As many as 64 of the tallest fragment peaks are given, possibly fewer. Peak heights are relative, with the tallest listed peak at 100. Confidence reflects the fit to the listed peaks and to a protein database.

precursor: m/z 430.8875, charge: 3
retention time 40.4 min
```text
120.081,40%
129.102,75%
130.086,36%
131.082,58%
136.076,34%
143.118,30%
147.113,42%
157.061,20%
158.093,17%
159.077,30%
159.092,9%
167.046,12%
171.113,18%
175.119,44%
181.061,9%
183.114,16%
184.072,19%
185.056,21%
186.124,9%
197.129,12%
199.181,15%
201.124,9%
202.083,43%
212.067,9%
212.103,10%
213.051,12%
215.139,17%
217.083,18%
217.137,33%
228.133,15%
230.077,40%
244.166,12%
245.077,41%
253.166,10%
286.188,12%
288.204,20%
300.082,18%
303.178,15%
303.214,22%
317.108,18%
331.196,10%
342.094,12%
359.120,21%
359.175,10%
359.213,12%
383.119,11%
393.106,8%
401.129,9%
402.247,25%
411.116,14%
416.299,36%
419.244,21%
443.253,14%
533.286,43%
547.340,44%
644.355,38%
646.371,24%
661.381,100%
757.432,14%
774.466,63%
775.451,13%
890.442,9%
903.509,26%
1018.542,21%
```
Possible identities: {"ASNDELNMLRK": 0.99}
Elemental formula: C52H91N17O19S; Theoretical neutral mass: 1289.6398 Da; Precursor mass error: +0.7 ppm; Cleavages seen: 9 of 10; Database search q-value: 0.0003; Neutral mass: 1289.641 Da; Residues whose order the peaks leave open: A1-S2
Assigned peaks:
m/z 129.102: y1-H2O
m/z 130.086: y1-NH3
m/z 131.082: a2
m/z 147.113: y1
m/z 159.077: b2
m/z 286.188: y2-NH3
m/z 303.214: y2
m/z 317.108: int SND
m/z 331.196: y5²⁺
m/z 359.120: int NDE
m/z 359.175: int LNM
m/z 416.299: y3
m/z 443.253: y7-H2O²⁺
m/z 547.340: y4
m/z 644.355: y5-NH3
m/z 661.381: y5
m/z 774.466: y6
m/z 903.509: y7
m/z 1018.542: y8

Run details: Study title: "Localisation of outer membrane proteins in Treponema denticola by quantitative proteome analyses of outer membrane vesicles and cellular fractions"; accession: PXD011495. This one is from Treponema denticola ATCC 35405. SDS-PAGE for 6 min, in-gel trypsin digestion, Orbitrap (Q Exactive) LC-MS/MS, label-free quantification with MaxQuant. Conditions of this sample: strain: ATCC 35405. The protease used was trypsin. Note that the data were acquired on Q Exactive with HCD fragmentation.